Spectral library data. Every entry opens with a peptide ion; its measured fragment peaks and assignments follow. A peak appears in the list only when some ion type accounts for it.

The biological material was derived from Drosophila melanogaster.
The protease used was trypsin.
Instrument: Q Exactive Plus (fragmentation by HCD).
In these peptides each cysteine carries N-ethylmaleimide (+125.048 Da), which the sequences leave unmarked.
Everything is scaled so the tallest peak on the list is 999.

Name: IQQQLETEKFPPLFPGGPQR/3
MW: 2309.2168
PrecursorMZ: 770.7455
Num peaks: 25
175.12 134 y1
225.12 116 b2-NH3
242.15 333 b2
257.12 112 int(QQ)
258.14 67 int(EK)
306.17 284 y6 2+
353.18 66 b3-NH3
370.21 128 b3
379.70 64 y7 2+
498.27 82 b4
514.27 98 y5
533.30 999 y10 2+
611.33 722 y6
758.40 264 y7
871.48 85 y8
906.99 135 y16 2+
962.51 70 y17-NH3 2+
968.53 447 y9
971.01 79 y17 2+
1026.04 58 y18-H2O 2+
1026.54 227 y18-NH3 2+
1035.04 275 y18 2+
1065.58 723 y10
1212.66 134 y11
1245.65 231 b10
Estimated confidence: confident

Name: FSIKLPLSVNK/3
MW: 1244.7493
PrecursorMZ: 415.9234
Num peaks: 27
120.08 999 Imm-F
129.10 482 y1-H2O
130.09 30 y1-NH3
147.11 51 y1
159.11 34 int(SV-CO)
187.11 26 int(SV)
207.11 121 a2
235.11 78 b2
242.19 62 int(IK)
244.13 37 y2-NH3
261.16 172 y2
329.20 65 y6 2+
343.71 57 b6 2+
355.27 41 int(IKL)
360.22 47 y3
442.30 64 int(SIKL)
447.26 277 y4
449.79 48 y8 2+
549.85 89 y10 2+
560.34 41 y5
571.36 34 b5-H2O
589.37 92 b5
639.38 25 y6-H2O
657.39 273 y6
686.42 31 b6
770.48 124 y7
898.57 55 y8
Estimated confidence: confident

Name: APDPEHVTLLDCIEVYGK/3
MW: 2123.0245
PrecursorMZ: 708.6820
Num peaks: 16
147.11 252 y1
169.10 238 b2
204.13 315 y2
284.12 295 b3
367.20 615 y3
415.20 264 b8-H2O 2+
466.27 283 y4
480.74 220 b9 2+
595.31 620 y5
647.28 281 b6
920.96 309 y15 2+
936.45 535 y7
960.48 443 b9
1051.48 999 y8
1164.56 414 y9
1378.69 294 y11
Estimated confidence: confident